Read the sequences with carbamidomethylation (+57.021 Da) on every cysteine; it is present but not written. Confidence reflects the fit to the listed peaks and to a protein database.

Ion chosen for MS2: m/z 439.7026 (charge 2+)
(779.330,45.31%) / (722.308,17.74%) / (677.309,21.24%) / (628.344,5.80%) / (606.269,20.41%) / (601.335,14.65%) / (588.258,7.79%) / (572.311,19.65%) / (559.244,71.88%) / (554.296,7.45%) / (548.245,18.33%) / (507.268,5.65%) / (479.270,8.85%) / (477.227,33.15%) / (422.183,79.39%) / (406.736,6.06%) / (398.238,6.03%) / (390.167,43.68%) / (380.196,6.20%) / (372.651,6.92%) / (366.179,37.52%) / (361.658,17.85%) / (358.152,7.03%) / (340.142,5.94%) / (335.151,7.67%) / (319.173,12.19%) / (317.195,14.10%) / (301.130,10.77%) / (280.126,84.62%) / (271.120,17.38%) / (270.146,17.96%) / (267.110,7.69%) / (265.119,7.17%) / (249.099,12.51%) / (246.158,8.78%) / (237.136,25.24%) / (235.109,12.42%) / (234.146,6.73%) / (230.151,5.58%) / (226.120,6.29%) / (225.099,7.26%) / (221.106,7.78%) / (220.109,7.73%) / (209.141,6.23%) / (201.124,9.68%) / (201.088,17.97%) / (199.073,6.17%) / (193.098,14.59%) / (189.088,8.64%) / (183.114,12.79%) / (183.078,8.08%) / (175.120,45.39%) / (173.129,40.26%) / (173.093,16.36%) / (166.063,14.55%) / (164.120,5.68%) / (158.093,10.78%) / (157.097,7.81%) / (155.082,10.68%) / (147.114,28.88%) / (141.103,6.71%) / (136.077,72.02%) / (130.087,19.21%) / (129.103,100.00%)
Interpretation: VGYHSCR (confidence 99%)
Modified residues: only the fixed ones
Formula: C36H55N13O11S
Mass error: +4.7 ppm
Backbone bonds with an ion: 6 of 6
Precursor neutral mass: 877.391 Da
Residues whose order the peaks leave open: none
Annotated peaks:
| m/z | ion |
|---|---|
| 129.10 | a2 |
| 136.08 | immonium Y |
| 157.10 | b2 |
| 158.09 | y1-NH3 |
| 175.12 | y1 |
| 220.11 | b4-H2O²⁺ |
| 225.10 | int(HS) |
| 271.12 | y4-H2O²⁺ |
| 280.13 | y4²⁺ |
| 301.13 | int(YH) |
| 335.15 | y2 |
| 358.15 | int(GYH) |
| 361.66 | y5²⁺ |
| 390.17 | y6²⁺ |
| 422.18 | y3 |
| 559.24 | y4 |
| 722.31 | y5 |
| 779.33 | y6 |

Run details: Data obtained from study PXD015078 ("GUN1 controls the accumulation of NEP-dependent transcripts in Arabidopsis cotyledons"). The sample was sourced from Arabidopsis thaliana. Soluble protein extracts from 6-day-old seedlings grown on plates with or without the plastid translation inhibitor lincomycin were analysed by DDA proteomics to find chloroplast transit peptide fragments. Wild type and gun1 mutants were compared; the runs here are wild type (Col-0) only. Experimental condition: strain: Col-0; genotype: wild type; material: seedlings (cotyledons); treatment: lincomycin; time: 6 days after sowing; extract: soluble protein fraction. Protease for the digest: trypsin. MS instrument: Q Exactive.